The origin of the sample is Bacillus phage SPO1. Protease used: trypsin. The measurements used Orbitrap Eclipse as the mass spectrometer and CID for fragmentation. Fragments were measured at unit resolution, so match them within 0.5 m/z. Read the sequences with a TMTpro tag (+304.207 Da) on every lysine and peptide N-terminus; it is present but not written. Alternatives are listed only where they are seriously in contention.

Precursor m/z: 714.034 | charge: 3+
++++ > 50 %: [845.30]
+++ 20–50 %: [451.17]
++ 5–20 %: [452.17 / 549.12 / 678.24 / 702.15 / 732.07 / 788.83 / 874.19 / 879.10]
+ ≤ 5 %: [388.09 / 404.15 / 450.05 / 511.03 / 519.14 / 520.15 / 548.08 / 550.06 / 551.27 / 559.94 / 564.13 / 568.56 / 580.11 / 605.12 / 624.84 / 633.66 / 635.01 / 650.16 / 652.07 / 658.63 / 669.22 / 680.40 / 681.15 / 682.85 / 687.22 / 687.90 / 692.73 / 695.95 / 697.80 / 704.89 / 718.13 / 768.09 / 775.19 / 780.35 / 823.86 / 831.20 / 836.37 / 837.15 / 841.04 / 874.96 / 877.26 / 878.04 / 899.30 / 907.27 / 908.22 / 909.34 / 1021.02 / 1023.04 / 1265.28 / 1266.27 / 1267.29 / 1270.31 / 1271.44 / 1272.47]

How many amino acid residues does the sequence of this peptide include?
It contains 13 residues.

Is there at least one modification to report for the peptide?
Reportable modification: yes; oxidation on M7 and dioxidation on M10.

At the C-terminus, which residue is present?
Lysine, i.e. K.

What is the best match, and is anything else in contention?
EGNIGVM[+15.9949]DYM[+31.9898]NIK - good, 90%

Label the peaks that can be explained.
451.17 = y1 | 452.17 = y1 iso1 | 564.13 = y2 | 605.12 = b3 | 633.66 = y7++ | 678.24 = y3 | 718.13 = b4 | 775.19 = b5 | 845.30 = b12++ | 874.19 = b6 | 1266.27 = y7 | 1267.29 = y7 iso1

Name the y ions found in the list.
y1, y2, y3 and y7.

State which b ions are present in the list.
b3, b4, b5, b6 and b12.

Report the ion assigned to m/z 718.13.
m/z 718.13: b4, the first 4 residues (EGNI), charge 1+.

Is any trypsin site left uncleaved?
Zero missed sites.